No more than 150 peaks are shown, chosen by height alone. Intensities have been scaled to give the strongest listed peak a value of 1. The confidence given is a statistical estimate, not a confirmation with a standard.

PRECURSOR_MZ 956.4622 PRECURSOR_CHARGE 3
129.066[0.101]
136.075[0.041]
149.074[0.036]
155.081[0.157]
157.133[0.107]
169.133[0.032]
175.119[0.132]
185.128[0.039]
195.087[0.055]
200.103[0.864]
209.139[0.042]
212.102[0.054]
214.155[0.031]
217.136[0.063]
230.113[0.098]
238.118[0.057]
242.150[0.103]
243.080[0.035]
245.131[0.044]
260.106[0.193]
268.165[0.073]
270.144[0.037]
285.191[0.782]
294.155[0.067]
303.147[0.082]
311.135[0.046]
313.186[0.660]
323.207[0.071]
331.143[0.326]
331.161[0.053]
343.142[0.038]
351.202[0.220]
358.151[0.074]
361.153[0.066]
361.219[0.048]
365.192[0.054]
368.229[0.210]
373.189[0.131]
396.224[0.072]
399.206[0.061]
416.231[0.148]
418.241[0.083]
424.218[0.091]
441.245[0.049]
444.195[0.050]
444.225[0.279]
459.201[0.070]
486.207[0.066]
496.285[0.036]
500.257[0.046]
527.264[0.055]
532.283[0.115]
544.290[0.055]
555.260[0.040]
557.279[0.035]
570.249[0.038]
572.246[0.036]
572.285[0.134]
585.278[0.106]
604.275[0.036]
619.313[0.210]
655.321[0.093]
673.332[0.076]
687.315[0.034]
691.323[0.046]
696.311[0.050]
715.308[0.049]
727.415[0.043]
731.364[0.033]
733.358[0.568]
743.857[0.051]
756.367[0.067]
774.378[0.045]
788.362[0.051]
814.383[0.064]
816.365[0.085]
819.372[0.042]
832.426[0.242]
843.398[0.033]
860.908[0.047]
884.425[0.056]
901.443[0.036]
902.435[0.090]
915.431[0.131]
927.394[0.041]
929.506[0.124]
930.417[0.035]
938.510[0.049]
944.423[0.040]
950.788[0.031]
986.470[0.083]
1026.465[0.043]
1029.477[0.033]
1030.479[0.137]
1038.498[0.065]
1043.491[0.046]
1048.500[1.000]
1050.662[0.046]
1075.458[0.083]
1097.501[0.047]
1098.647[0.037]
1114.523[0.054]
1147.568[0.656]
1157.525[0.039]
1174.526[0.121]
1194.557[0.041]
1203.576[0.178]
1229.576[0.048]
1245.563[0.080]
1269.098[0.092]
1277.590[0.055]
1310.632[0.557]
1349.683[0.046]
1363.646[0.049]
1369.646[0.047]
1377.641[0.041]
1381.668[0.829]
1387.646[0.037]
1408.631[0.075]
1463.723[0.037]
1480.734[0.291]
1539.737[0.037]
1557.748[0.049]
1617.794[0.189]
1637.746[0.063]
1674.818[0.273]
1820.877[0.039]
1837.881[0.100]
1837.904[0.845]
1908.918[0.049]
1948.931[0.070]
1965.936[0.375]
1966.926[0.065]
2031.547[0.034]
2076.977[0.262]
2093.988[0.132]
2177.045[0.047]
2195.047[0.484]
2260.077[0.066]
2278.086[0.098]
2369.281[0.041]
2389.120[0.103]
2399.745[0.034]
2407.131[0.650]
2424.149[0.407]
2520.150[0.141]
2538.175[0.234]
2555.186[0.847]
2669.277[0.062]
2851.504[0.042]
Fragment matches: {"175.12": "y1", "361.22": "y3", "418.24": "y4", "532.28": "y5", "619.31": "y6", "733.36": "y7", "832.43": "y8", "1048.50": "y10", "1147.57": "y11", "1310.63": "y12", "1381.67": "y13", "1480.73": "y14", "1617.79": "y15", "1674.82": "y16", "1837.88": "y17", "1908.92": "y18", "1965.94": "y19", "2093.99": "y20", "2195.05": "y21", "2424.15": "y23", "2555.19": "y24", "129.07": "b2", "200.10": "b3", "313.19": "b4", "444.23": "b5", "572.29": "b6", "673.33": "b7", "774.38": "b8", "902.44": "b9", "1387.65": "b14", "743.86": "b15^2", "1557.75": "b16", "860.91": "b17^2", "1948.93": "b19", "901.44": "y9-H2O", "1363.65": "y13-H2O", "1463.72": "y14-NH3", "2076.98": "y20-NH3", "1038.50": "y20-H2O^2", "2177.05": "y21-H2O", "2278.09": "y22-H2O", "2407.13": "y23-NH3", "1203.58": "y23-H2O^2", "2538.18": "y24-NH3", "1269.10": "y24-H2O^2", "555.26": "b6-NH3", "655.32": "b7-H2O", "756.37": "b8-H2O", "884.43": "b9-H2O", "1539.74": "b16-H2O", "1245.56": "b25-NH3^2", "285.19": "a4", "416.23": "a5", "544.29": "a6", "950.79": "parent-NH3^3", "157.13": "internal-AI-CO", "185.13": "internal-AI", "195.09": "internal-GH", "212.10": "internal-QT-H2O", "217.14": "internal-IM-CO", "230.11": "internal-QT", "242.15": "internal-GAI", "245.13": "internal-IM", "260.11": "internal-MQ", "294.16": "internal-GHV", "331.16": "internal-QTT", "343.14": "internal-MQT-H2O", "358.15": "internal-YGH", "361.15": "internal-MQT", "365.19": "internal-GHVA", "373.19": "internal-IMQ", "136.08": "immonium Y", "1966.93": "y19 13C"}
Candidates, best first:
1. AGAIMQTTQGAYGHVAYVESVNSNGSVR	secure, 99%
Calculated monoisotopic mass: 2866.3668 Da
Error: -0.7 ppm
Bond coverage: 25 of 27
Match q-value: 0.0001
Protein match: Staphylococcal secretory antigen ssaA2 (ssaA2, Q99RX4)
Measured neutral mass: 2866.365 Da

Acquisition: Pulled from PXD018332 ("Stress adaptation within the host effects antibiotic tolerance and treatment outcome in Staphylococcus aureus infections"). The biological source of the sample is Staphylococcus aureus. The study asks how host-mediated stress (acidic pH, neutrophils, murine abscesses) and antibiotic treatment promote antibiotic-tolerant persisters in Staphylococcus aureus. Proteomics of insoluble protein fractions was used to link protein aggregation with dormancy and regrowth. The sample: extract: insoluble protein fraction, trypsin digest. The protease used was trypsin. Instrument for these spectra: Q Exactive.